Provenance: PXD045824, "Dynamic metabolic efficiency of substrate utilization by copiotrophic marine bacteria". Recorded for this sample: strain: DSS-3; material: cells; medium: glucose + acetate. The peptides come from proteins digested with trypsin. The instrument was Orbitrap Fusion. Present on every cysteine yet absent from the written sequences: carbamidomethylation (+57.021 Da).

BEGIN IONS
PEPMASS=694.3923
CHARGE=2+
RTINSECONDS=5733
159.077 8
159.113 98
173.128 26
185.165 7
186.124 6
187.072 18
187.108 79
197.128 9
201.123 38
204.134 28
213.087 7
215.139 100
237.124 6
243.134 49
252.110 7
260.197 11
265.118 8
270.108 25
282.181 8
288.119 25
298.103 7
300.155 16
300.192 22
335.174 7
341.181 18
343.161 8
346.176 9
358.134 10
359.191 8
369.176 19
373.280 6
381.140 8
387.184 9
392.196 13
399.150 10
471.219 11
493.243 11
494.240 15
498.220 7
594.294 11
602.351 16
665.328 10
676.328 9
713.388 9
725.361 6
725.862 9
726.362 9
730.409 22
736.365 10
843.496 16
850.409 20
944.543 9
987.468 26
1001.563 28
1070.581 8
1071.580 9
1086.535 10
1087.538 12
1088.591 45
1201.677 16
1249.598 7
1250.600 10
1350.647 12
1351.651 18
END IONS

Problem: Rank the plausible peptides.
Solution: SVLSGTIQNDILK
Certainty: 0.99
Alternatives: n/a

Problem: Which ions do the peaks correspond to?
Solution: a2 at 159.113, b2 at 187.108, y2 at 260.197, b3-H2O at 282.181, b3 at 300.192, int(NDI) at 343.161, int(QND) at 358.134, int(LSGT) at 359.191, y3 at 373.280, int(IQND) at 471.219, y5 at 602.351, y6-NH3 at 713.388, y6 at 730.409, y7 at 843.496, y8 at 944.543, y9 at 1001.563, y10-H2O at 1070.581, y10-H2O isotope at 1071.580, y10 at 1088.591, y11 at 1201.677
Apparently also in the isolation window: LEGETVVTYVHNAATTGMGK/3 at m/z 693.34, with y2 at 204.134, b2 at 243.134, b3 at 300.155, y3 at 335.174, y4 at 392.196, y5 at 493.243, y6 at 594.294, y7 at 665.328, y8 at 736.365, y9 at 850.409, y10 at 987.468, y11 at 1086.535, y12 at 1249.598, y13 at 1350.647